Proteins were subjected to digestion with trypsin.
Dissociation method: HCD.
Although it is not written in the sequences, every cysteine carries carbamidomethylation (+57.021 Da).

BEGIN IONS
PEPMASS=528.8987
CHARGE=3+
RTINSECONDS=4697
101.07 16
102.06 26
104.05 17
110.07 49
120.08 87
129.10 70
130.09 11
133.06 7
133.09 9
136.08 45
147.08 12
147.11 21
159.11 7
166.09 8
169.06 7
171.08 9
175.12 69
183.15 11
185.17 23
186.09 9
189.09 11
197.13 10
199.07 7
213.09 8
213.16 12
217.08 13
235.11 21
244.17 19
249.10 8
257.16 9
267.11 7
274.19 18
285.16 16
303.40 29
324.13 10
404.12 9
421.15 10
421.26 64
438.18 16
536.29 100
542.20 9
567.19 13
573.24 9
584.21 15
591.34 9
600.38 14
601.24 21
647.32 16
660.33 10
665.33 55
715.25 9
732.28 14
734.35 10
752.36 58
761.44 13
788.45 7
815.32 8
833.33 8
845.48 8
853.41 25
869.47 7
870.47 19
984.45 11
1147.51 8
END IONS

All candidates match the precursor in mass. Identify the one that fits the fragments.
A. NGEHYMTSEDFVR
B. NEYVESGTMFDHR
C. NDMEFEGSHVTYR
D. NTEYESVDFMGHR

It's A: NGEHYMTSEDFVR. Matched b and y ions: 13 for A, 1 for B, 1 for C and 2 for D.

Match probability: 0.99
Ions assigned: 175.12 y1 | 274.19 y2 | 421.26 y3 | 536.29 y4 | 665.33 y5 | 752.36 y6 | 853.41 y7 | 984.45 y8 | 1147.51 y9 | 438.18 b4 | 601.24 b5 | 732.28 b6 | 833.33 b7 | 257.16 y2-NH3 | 647.32 y5-H2O | 734.35 y6-H2O | 421.15 b4-NH3 | 584.21 b5-NH3 | 715.25 b6-NH3 | 815.32 b7-H2O | 573.24 a5 | 171.08 internal TS-H2O | 189.09 internal TS | 199.07 internal SE-H2O | 217.08 internal SE | 249.10 internal EH-H2O | 267.11 internal EH | 324.13 internal GEH | 102.06 immonium E | 104.05 immonium M | 110.07 immonium H | 120.08 immonium F | 136.08 immonium Y